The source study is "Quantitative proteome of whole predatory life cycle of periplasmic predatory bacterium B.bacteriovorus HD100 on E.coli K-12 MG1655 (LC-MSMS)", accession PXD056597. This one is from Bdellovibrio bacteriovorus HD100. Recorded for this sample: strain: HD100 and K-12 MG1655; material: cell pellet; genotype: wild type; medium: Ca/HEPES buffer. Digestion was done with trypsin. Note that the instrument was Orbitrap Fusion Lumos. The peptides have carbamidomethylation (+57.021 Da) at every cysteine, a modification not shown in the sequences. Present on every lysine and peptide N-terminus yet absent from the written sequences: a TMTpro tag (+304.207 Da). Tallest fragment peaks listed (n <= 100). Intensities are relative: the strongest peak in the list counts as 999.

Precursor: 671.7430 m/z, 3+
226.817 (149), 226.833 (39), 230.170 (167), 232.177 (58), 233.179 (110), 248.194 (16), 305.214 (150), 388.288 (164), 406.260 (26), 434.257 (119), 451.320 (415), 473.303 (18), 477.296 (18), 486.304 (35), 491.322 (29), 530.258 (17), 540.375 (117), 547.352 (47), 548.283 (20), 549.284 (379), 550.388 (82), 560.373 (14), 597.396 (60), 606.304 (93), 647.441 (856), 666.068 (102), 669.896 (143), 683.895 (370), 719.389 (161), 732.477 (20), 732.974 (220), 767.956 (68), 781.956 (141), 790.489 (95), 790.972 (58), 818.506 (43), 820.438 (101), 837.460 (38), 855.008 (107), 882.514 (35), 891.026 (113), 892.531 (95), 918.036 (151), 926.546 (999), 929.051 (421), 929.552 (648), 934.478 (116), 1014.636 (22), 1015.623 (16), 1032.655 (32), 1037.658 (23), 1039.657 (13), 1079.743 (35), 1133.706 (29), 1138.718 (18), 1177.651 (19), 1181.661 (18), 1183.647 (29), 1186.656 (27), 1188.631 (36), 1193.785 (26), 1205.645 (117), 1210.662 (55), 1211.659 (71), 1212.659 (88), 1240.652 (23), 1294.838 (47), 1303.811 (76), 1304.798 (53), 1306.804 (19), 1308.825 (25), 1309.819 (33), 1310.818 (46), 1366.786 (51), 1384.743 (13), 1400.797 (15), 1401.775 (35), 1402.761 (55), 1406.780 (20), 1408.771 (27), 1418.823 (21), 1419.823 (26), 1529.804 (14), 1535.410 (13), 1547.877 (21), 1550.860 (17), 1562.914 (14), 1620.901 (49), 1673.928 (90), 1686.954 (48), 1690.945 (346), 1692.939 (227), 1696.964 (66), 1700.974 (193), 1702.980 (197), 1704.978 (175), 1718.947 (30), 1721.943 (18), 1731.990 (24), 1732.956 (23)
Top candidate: EDGLTNKPVK
Est. probability: 99%
Mods: only the fixed ones | Elemental formula: C71[13C]21H156N16[15N]6O26 | Theoretical neutral mass: 2012.2088 Da | Mass error: -0.8 ppm | Matched intensity: 37% | Backbone bonds with an ion: 9 of 9 | From protein: GTP pyrophosphokinase (Bd1570, Q6MMQ6) | Residues: 7-16 | Species: Bdellovibrio bacteriovorus | Measured neutral mass: 2012.207 Da | Order not shown by the fragments: none
Peak labels:
305.214: intact tag
406.260: a1
434.257: b1
451.320: y1
540.375: y4++
549.284: b2
550.388: y2
597.396: y5++
606.304: b3
647.441: y3
666.068: precursor-NH3+++
683.895: b7++
719.389: b4
732.974: y8++
781.956: b9++
790.489: y9++
820.438: b5
934.478: b6
1079.743: y4
1193.785: y5
1294.838: y6
1366.786: b7
1562.914: b9